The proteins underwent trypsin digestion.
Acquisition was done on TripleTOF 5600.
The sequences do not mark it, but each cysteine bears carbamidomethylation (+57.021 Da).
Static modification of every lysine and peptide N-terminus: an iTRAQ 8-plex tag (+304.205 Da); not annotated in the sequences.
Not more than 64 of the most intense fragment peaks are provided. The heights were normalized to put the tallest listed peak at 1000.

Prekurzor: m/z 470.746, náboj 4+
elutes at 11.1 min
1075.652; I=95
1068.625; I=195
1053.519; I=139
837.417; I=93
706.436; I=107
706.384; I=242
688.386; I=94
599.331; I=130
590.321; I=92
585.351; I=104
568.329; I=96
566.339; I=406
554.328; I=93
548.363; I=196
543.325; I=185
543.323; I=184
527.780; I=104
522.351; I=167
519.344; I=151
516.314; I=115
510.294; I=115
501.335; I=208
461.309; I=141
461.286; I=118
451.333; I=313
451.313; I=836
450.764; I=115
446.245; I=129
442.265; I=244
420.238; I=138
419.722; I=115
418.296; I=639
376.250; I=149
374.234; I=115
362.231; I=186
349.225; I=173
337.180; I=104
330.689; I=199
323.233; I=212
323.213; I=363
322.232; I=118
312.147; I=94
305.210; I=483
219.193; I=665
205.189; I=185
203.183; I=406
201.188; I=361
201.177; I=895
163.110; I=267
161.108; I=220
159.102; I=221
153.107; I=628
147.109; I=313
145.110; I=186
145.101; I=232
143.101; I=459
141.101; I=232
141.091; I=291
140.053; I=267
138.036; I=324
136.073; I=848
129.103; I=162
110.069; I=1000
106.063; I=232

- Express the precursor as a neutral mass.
  That works out to 1878.955 Da: (m/z − 1.00728) × 4.

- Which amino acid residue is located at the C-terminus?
  It is lysine (K).

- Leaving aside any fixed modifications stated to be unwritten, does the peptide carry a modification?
  No, none to report.

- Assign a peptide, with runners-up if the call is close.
  HTYMFSAGDDK
Match probability: 99%

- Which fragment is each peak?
  110.069 H immonium
136.073 Y immonium
305.210 intact tag
442.265 b1
451.313 y1
543.323 b2
566.339 y2
706.384 b3
837.417 b4
1053.519 b6-18

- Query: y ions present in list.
  y1 and y2.

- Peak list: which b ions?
  b1, b2, b3 and b4.